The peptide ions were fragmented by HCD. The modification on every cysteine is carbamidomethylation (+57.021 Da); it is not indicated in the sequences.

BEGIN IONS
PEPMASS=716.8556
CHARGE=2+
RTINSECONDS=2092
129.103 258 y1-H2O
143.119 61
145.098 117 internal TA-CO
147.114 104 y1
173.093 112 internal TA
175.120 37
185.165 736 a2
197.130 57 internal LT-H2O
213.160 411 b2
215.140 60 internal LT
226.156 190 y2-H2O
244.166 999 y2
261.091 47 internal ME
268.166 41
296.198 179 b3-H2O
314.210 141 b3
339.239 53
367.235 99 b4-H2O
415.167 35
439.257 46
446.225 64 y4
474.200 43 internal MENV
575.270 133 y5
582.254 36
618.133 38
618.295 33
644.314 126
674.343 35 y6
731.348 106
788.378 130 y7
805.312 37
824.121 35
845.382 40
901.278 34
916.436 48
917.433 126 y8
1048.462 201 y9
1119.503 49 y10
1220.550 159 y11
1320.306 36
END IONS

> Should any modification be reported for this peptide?
The answer is no.

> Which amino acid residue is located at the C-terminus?
Lysine, written K.

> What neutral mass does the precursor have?
Neutral mass = 2 × (m/z − 1.00728) = 1431.697 Da.

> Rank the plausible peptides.
VLTAMENVESDPK 99%

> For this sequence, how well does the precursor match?
Theoretical m/z = 716.8530, thus error = +3.6 ppm.

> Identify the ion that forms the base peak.
m/z 244.166 represents y2, namely the last 2 residues (PK), charge 1+.